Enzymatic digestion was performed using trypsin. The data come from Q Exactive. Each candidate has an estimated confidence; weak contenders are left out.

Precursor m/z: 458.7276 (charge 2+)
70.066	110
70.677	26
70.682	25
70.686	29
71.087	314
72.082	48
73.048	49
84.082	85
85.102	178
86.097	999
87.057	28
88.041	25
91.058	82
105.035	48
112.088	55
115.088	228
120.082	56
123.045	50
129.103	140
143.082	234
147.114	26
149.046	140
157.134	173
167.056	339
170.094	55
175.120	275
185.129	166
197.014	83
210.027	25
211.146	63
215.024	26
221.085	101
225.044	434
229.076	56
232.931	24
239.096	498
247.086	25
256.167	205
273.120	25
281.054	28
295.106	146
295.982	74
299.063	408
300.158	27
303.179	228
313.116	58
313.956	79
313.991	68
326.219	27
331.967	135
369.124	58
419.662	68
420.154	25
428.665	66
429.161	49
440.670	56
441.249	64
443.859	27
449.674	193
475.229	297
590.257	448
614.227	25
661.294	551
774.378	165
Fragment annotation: [(86.097, "immonium L/I"), (661.294, "y7"), (590.257, "y6"), (475.229, "y5"), (175.120, "y1"), (143.082, "b2"), (115.088, "a2"), (303.179, "y3"), (256.167, "b3"), (157.134, "int. AL-28"), (185.129, "int. AL"), (774.378, "y8"), (112.088, "immonium R-17"), (300.158, "int. LAD"), (88.041, "immonium D")]
Match: AALADGDAGR
Certainty: 0.99
Mods: none; Cleavages seen: 6 of 9; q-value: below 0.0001